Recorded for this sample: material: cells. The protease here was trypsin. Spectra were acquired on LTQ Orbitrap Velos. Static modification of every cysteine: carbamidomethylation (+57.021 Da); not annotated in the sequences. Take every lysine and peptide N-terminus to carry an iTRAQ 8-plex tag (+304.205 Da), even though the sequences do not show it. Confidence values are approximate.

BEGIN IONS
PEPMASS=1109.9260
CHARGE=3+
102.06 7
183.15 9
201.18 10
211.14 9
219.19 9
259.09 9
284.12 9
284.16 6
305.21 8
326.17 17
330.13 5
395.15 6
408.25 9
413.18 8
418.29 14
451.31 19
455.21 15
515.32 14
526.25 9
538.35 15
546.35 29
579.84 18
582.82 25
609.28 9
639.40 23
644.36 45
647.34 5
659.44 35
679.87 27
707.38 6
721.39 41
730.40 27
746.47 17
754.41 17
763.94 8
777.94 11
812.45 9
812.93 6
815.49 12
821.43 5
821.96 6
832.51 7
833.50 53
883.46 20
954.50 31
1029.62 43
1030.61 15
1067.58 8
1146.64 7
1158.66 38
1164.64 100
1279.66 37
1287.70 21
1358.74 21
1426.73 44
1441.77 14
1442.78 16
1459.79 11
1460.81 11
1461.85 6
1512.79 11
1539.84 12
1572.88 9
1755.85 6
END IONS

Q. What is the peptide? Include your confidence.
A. LQISSPVEEATLSEIFDPLAEDTSK (99%)

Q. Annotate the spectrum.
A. {"451.31": "y1", "538.35": "y2", "639.40": "y3", "754.41": "y4", "883.46": "y5", "954.50": "y6", "1067.58": "y7", "1164.64": "y8", "582.82": "y8^2+", "1279.66": "y9", "1426.73": "y10", "1539.84": "y11", "418.29": "b1", "546.35": "b2", "659.44": "b3", "746.47": "b4", "833.50": "b5", "1029.62": "b7", "1158.66": "b8", "1287.70": "b9", "1358.74": "b10", "1459.79": "b11", "1572.88": "b12", "1146.64": "y8-H2O", "815.49": "b5-H2O", "1441.77": "b11-H2O", "1442.78": "b11-NH3", "183.15": "internal-PL-CO", "211.14": "internal-PL", "284.16": "internal-SPV", "326.17": "internal-PVE", "330.13": "internal-EEA", "455.21": "internal-PVEE", "526.25": "internal-PVEEA", "102.06": "imm. E", "305.21": "cleaved tag"}

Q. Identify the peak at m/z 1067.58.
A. What appears at m/z 1067.58 is y7, namely the last 7 residues (LAEDTSK), charge 1+.

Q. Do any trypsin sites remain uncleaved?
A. No.

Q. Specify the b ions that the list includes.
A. b1, b2, b3, b4, b5, b7, b8, b9, b10, b11 and b12.